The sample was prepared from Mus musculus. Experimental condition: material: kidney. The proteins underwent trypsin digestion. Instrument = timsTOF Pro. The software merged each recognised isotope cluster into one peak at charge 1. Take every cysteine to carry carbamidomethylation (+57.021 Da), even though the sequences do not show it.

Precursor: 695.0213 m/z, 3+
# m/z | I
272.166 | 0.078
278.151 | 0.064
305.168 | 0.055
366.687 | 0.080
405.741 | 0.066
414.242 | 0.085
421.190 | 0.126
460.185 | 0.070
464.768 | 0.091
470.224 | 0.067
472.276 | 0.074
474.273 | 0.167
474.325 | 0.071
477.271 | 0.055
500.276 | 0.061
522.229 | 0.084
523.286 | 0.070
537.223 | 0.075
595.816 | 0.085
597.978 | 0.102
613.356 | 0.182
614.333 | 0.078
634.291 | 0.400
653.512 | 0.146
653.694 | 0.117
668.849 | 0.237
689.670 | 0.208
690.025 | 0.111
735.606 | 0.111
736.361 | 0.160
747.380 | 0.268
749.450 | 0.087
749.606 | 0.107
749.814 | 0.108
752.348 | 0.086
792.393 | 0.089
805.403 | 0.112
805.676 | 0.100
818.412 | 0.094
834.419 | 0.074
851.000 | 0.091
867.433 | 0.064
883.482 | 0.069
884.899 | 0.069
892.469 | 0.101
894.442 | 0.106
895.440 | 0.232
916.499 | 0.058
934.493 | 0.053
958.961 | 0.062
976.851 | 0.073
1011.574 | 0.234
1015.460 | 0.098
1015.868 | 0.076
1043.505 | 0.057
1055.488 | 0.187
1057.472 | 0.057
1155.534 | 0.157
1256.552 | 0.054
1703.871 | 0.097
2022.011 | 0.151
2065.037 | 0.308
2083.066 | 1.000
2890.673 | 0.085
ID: KEEILK[+86.0368]TTCFICGLER
ID confidence: 90%
Formula: C90H151N23O29S2
Calculated mass: 2082.0489 Da
Mass error: -3.3 ppm
Explained intensity: 32%
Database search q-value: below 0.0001
Precursor neutral mass: 2082.042 Da
Residues the ladder does not order: K1-I4, T8-C9, G13-R16
Peaks accounted for: {"405.741": "b6-NH3(2+)", "414.242": "b6(2+)", "421.190": "int. CFI", "460.185": "int. CGLE", "464.768": "b7(2+)", "472.276": "a4", "474.273": "y4", "500.276": "b4", "613.356": "b5", "634.291": "y5", "668.849": "b10(2+)", "747.380": "y6", "792.393": "y12(2+)", "805.403": "b12(2+)", "894.442": "y7", "1011.574": "b8-H2O", "1155.534": "y9", "1256.552": "y10"}